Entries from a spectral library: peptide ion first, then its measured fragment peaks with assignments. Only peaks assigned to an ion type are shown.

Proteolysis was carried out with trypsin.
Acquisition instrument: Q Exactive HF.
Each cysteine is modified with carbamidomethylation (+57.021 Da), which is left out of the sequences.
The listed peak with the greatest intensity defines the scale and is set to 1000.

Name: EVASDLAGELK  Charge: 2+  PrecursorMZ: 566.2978
```text
	171.112,51 <VA internal>
	201.123,1000 <a2>
	203.067,51 <SD internal>
	211.107,86 <b2-18>
	229.117,136 <b2>
	243.132,64 <EL internal>
	260.196,214 <y2>
	274.103,60 <ASD internal>
	282.144,93 <b3-18>
	300.153,62 <b3>
	446.261,296 <y4>
	484.201,75 <b5-18>
	517.296,320 <y5>
	630.378,233 <y6>
	745.406,127 <y7>
	832.437,234 <y8>
	903.479,513 <y9>
```
Chance of being right: 99%

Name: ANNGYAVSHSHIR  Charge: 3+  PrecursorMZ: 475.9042
```text
	169.060,202 <b2-17>
	175.118,144 <y1>
	186.087,212 <b2>
	225.097,191 <SH internal>
	359.688,200 <y6-18^2>
	368.694,208 <y6^2>
	453.748,621 <y8^2>
	512.294,317 <y4>
	649.343,263 <y5>
	736.379,1000 <y6>
	835.461,327 <y7>
	906.489,236 <y8>
```
Chance of being right: 99%